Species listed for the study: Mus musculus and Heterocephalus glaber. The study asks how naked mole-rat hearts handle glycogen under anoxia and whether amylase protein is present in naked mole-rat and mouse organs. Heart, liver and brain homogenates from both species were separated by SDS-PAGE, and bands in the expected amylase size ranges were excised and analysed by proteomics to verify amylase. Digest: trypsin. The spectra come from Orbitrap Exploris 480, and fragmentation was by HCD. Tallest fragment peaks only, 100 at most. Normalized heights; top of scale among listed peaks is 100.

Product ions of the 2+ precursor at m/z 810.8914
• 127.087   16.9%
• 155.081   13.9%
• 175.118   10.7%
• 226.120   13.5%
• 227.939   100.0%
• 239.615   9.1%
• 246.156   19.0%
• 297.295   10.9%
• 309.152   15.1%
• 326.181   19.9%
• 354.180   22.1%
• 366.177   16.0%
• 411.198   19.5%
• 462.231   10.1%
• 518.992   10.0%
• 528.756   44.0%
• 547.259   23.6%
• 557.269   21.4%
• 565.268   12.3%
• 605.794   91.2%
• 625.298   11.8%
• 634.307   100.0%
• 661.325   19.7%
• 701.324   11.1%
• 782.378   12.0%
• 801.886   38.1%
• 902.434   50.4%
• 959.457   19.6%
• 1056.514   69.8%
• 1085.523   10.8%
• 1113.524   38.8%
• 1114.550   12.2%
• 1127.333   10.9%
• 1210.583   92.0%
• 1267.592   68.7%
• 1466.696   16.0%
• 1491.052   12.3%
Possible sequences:
1. GPAGAGPGPGPGSGAASEAR: almost certain
Modifications: none; Chemical formula: C66H105N23O25; Calculated monoisotopic mass: 1619.7652 Da; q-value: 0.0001
Assignments: 175.118 = y1 | 246.156 = y2 | 462.231 = y4 | 661.325 = y7 | 902.434 = y10 | 959.457 = y11 | 1056.514 = y12 | 528.756 = y12²⁺ | 1113.524 = y13 | 557.269 = y13²⁺ | 1210.583 = y14 | 605.794 = y14²⁺ | 1267.592 = y15 | 634.307 = y15²⁺ | 1466.696 = y18 | 782.378 = y19²⁺ | 155.081 = b2 | 226.120 = b3 | 354.180 = b5 | 411.198 = b6 | 565.268 = b8 | 625.298 = y15-H2O²⁺ | 547.259 = b8-H2O | 127.087 = a2 | 326.181 = a5 | 801.886 = precursor-H2O²⁺